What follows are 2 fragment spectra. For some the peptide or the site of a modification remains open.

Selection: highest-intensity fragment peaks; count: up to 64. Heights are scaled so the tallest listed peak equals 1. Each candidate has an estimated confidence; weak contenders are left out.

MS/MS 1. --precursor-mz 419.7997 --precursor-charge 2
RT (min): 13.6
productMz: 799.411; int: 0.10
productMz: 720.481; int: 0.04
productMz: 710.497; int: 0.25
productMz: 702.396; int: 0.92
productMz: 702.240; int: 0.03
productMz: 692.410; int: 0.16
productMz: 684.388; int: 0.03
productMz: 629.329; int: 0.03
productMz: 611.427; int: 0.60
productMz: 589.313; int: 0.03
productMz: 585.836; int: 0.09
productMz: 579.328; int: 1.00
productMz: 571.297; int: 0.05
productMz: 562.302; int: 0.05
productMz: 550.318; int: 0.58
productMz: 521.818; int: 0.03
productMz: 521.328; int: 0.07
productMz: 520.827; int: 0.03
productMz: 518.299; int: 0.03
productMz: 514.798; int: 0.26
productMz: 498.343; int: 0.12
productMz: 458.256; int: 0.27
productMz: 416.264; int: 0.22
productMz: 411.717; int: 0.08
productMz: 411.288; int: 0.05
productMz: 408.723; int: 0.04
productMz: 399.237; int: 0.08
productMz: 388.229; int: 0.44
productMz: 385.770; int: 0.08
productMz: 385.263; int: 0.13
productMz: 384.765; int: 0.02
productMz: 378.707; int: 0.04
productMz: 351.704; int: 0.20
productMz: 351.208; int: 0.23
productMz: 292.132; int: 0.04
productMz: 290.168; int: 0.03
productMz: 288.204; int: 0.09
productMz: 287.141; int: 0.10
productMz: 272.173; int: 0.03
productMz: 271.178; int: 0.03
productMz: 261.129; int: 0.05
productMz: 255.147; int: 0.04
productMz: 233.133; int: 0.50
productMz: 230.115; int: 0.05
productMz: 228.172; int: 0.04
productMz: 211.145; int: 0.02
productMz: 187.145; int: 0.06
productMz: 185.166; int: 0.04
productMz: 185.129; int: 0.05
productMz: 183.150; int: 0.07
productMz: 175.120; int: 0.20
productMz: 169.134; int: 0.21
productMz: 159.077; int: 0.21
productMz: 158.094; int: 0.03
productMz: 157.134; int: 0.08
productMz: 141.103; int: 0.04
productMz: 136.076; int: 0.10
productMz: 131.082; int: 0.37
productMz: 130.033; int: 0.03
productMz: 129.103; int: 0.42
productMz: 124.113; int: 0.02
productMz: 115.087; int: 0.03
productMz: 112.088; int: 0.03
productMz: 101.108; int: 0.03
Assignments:
175.12: y1
272.17: y2
498.34: y4
611.43: y5
710.50: y6
228.17: b2
158.09: y1-NH3
255.15: y2-NH3
211.15: b2-NH3
101.11: a1
411.29: parent-NH3^2
112.09: imm R-NH3
Candidate: KVLILPR
Certainty: tentative
Could also be: KVILLPR (tentative)

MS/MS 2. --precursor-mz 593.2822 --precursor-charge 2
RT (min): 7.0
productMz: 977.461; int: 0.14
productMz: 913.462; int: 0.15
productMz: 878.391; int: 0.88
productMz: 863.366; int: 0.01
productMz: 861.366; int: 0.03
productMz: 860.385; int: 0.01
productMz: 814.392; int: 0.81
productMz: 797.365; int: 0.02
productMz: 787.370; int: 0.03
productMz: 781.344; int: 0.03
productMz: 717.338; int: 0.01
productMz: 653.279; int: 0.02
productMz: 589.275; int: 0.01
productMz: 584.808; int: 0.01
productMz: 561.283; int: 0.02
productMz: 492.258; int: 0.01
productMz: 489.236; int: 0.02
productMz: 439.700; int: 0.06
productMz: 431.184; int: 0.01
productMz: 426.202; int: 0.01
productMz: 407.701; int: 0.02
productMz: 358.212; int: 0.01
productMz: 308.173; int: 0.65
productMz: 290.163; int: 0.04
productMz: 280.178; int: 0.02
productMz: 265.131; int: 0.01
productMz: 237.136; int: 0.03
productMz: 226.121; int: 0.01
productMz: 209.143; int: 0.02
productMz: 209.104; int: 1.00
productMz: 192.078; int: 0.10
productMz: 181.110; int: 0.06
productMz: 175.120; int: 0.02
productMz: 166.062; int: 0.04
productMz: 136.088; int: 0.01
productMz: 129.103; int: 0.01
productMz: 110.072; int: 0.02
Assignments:
175.12: y1
653.28: y5
781.34: y6
878.39: y7
439.70: y7^2
977.46: y8
489.24: y8^2
209.10: b2
308.17: b3
717.34: y6-CH4SO
814.39: y7-CH4SO
860.39: y7-H2O
861.37: y7-NH3
407.70: y7-CH4SO^2
431.18: y7-NH3^2
913.46: y8-CH4SO
290.16: b3-H2O
181.11: a2
280.18: a3
561.28: parent-CH4SO^2
209.14: HV-CO internal
226.12: PQ internal
237.14: HV internal
426.20: PQAE internal
110.07: imm H
Candidate: AHVPQAEM(ox)MR
Certainty: tentative
Could also be: AHVPQAEMM(ox)R (tentative)

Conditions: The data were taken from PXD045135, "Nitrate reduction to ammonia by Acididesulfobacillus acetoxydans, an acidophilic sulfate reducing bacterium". The material is from Acididesulfobacillus acetoxydans. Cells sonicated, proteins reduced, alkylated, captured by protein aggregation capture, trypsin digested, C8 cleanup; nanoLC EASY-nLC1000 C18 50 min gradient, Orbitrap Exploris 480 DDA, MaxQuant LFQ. Sample details: strain: DSM 29876; material: cells; medium: anoxic basal medium with glycerol and yeast extract; time: mid-exponential phase; treatment: sulfate as electron acceptor (20 mM sulfate). Cleaved with trypsin. Mass spectrometer: Orbitrap Exploris 480. Fragmentation method: HCD.